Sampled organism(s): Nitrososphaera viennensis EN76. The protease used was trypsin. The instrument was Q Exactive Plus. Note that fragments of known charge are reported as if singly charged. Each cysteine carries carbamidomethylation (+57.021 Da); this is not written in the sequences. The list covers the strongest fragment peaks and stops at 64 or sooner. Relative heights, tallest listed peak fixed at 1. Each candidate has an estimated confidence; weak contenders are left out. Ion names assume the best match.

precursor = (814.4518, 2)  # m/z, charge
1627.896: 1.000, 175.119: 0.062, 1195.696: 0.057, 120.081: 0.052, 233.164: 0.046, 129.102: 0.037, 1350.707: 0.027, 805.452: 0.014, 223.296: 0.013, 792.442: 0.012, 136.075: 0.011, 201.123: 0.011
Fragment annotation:
mz,ion
175.119,y1 +R
1195.696,y9
1350.707,y11-17
233.164,a2
805.452,precursor-18^2
1627.896,precursor
120.081,imm(F)
136.075,imm(Y)
Assignment: FIGDRLYLVTFQR
Match confidence: 60%
Next best: something else, probability 40%